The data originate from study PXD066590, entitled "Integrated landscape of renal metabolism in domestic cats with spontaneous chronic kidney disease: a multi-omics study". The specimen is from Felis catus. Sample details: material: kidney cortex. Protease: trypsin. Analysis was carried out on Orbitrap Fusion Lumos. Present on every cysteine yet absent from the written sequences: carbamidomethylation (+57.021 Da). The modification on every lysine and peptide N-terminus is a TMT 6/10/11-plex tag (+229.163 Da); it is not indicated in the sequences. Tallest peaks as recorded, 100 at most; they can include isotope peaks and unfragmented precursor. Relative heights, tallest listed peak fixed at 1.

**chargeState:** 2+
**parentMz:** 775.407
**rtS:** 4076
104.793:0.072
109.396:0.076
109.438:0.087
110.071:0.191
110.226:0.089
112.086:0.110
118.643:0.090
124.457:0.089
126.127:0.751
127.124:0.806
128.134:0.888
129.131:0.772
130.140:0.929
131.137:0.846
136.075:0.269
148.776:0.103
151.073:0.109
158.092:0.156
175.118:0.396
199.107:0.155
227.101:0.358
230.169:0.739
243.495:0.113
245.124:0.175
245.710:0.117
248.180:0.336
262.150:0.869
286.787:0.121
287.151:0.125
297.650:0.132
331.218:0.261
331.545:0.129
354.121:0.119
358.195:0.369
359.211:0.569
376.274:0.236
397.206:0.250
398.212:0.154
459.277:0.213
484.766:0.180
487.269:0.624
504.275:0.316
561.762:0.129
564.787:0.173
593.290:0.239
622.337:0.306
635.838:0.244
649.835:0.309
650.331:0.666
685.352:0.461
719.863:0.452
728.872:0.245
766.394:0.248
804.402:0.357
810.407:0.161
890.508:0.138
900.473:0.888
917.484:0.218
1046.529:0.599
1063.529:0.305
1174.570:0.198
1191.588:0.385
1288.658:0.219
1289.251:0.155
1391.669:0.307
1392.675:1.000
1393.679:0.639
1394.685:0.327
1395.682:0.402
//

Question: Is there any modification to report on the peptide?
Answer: No.

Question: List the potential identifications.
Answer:
1. EQYPGIEIESR, probability 99%

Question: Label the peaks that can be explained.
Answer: 175.118 y(1)+; 262.150 y(2)+; 504.275 y(4)+; 900.473 y(8)+; 1063.529 y(9)+; 1191.588 y(10)+; 359.211 b(1)+; 487.269 b(2)+; 650.331 b(3)+; 804.402 b(5)+; 917.484 b(6)+; 1046.529 b(7)+; 1288.658 b(9)+; 158.092 y(1)-NH3+; 245.124 y(2)-NH3+; 1174.570 y(10)-NH3+; 331.218 a(1)+; 459.277 a(2)+; 622.337 a(3)+; 766.394 precursor-H2O++; 397.206 internal PGIE; 112.086 Imm-R-NH3; 136.075 Imm-Y; 230.169 tag ion; 126.127 reporter ion; 127.124 reporter ion; 128.134 reporter ion; 129.131 reporter ion; 130.140 reporter ion; 131.137 reporter ion